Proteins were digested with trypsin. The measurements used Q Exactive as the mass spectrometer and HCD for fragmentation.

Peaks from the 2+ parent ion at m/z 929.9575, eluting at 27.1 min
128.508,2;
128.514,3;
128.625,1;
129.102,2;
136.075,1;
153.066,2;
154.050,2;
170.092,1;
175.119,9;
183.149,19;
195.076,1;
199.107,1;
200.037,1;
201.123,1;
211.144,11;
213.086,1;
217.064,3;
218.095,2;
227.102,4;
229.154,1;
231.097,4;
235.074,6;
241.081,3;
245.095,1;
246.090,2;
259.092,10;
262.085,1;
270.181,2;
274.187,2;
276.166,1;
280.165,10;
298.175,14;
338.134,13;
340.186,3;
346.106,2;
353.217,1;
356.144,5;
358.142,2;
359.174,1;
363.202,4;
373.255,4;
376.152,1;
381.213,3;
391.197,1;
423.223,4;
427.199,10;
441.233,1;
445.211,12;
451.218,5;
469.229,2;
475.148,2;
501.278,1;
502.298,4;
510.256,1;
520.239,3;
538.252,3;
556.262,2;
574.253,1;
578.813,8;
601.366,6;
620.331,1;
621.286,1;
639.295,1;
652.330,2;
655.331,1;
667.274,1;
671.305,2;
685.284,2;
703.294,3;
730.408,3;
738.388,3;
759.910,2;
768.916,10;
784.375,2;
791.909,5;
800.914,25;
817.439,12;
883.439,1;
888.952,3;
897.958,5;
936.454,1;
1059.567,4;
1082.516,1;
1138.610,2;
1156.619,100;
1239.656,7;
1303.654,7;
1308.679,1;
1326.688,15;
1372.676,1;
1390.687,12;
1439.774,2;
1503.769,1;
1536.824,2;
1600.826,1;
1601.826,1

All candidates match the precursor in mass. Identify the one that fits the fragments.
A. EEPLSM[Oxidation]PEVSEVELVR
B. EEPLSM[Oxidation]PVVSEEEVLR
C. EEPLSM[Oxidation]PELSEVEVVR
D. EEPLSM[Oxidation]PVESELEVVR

Answer: C (EEPLSM[Oxidation]PELSEVEVVR). Counting the matched b and y ions gives 16 for A, 15 for B, 21 for C and 18 for D.

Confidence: 0.99
Annotated peaks: {"1156.62": "y10", "800.91": "y14^2", "183.15": "PL-CO internal", "1326.69": "y12-CH4SO", "298.18": "PLS internal", "338.13": "b3-H2O", "445.21": "PLSM[Oxidation] internal", "817.44": "y7", "1390.69": "y12", "211.14": "PL internal", "280.17": "PLS-H2O internal", "768.92": "y14-CH4SO^2", "259.09": "b2", "175.12": "y1", "578.81": "y10^2", "1239.66": "y11-CH4SO", "1303.65": "y11", "235.07": "SM[Oxidation] internal", "601.37": "y5", "356.14": "b3", "897.96": "precursor-CH4SO^2", "791.91": "y14-H2O^2", "451.22": "b4-H2O", "373.26": "y3", "231.10": "a2", "1059.57": "y9", "227.10": "EP internal", "502.30": "y4", "730.41": "y6", "538.25": "b5-H2O", "703.29": "b6", "217.06": "SM[Oxidation]-H2O internal", "241.08": "b2-H2O", "340.19": "EPL internal", "274.19": "y2", "556.26": "b5", "685.28": "b6-H2O", "652.33": "y11^2", "1439.77": "y13-CH4SO", "1536.82": "y14-CH4SO", "1138.61": "y10-H2O", "469.23": "b4", "671.31": "PLSM[Oxidation]PE internal", "1503.77": "y13", "1601.83": "y14 iso1", "201.12": "LS internal", "199.11": "EP-CO internal", "1600.83": "y14", "441.23": "a4", "620.33": "y11-CH4SO^2", "245.10": "M[Oxidation]P internal", "655.33": "PELSEV internal", "639.30": "b6-CH4SO", "1372.68": "y12-H2O"}